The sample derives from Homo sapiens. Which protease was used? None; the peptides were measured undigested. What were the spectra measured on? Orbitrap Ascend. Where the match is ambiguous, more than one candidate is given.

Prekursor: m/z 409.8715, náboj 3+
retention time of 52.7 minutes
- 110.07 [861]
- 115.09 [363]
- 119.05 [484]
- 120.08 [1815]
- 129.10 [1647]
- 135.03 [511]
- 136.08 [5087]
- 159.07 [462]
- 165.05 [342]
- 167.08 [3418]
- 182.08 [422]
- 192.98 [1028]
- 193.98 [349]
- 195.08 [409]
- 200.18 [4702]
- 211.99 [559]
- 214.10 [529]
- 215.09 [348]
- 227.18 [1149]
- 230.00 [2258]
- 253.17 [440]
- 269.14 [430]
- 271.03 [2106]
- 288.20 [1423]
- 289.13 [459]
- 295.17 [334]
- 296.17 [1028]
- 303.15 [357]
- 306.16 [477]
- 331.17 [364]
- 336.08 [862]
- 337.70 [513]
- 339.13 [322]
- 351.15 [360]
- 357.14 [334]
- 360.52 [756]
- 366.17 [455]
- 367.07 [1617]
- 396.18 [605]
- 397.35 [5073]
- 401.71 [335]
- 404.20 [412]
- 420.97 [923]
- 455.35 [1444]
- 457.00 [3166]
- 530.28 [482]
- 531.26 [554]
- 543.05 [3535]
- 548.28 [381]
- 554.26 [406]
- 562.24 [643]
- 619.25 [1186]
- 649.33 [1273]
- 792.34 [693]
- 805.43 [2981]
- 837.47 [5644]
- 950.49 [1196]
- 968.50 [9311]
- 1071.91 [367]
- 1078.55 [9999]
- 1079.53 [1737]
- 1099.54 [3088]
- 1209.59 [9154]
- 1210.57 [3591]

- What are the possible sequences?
  #1 QMYRTEIRM [almost certain]

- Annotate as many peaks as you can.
  136.08 (imm. Y), 289.13 (y2-NH3), 306.16 (y2), 396.18 (b6-H2O 2+), 530.28 (y4-H2O), 531.26 (y4-NH3), 548.28 (y4), 562.24 (b4-NH3), 649.33 (y5), 792.34 (b6-NH3), 805.43 (y6), 950.49 (y7-H2O), 968.50 (y7), 1078.55 (b8), 1099.54 (y8)

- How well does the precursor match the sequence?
  The theoretical m/z is 409.8706, which gives an error of +2.2 ppm.

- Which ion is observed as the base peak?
  The ion b8 accounts for m/z 1078.55: the first 8 residues (QMYRTEIR), charge 1+.